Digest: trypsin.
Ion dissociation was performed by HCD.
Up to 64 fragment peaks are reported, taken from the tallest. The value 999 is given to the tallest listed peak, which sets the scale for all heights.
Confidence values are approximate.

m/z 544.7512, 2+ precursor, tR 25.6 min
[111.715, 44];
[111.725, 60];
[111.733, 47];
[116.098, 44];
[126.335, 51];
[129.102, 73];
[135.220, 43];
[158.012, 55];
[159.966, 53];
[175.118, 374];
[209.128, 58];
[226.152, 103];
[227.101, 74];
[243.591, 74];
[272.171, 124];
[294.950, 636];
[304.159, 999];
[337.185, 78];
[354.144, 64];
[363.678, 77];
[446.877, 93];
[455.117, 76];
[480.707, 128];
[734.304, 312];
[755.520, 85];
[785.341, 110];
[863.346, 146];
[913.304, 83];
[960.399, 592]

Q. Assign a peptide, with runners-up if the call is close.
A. KPEEWDER
Confidence in the match: 99%
Also possible: none in contention

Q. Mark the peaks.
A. {"175.12": "y1+", "304.16": "y2+", "734.30": "y5+", "863.35": "y6+", "960.40": "y7+", "480.71": "y7++", "226.15": "b2+", "785.34": "b6+", "209.13": "b2-NH3+", "337.19": "b3-H2O+", "227.10": "internal PE"}

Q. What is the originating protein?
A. Calmegin (CLGN, O14967), residues 274 to 281.